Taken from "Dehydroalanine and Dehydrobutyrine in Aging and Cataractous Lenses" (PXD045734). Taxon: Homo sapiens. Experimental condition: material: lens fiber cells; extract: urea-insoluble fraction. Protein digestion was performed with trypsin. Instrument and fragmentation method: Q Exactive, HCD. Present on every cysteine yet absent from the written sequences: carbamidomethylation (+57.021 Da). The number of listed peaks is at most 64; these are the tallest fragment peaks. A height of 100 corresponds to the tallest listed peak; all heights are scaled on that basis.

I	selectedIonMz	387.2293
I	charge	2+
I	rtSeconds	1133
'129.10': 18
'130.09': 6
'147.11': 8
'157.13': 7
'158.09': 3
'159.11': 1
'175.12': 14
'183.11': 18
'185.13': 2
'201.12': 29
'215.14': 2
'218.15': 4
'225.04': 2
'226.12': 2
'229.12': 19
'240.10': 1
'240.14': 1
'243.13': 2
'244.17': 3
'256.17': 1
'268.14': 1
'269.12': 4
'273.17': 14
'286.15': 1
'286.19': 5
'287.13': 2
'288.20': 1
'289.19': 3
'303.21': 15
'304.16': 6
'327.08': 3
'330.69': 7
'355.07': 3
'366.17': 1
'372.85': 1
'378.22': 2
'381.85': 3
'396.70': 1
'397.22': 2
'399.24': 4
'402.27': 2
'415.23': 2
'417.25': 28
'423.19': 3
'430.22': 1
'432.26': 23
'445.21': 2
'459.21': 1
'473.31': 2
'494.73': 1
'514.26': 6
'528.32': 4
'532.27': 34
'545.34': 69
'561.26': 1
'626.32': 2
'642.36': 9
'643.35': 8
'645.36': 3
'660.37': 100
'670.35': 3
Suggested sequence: LKDQAAK [0.99]
Chemical formula: C33H60N10O11 | Share of listed intensity explained: 50% | Backbone bonds with an ion: 6 of 6 | Taxon: Homo sapiens | Observed mass: 772.444 Da | Order not fixed by the main ion series: none
Peak identities: y6 = 660.37, y5 = 532.27, y2-NH3 = 201.12, y4 = 417.25, y1-H2O = 129.10, y6-H2O = 642.36, y1 = 147.11, y6-NH3 = 643.35, y6^2 = 330.69, y1-NH3 = 130.09, y5-H2O = 514.26, y2 = 218.15, y4-H2O = 399.24, y3 = 289.19, prec-H2O^2 = 378.22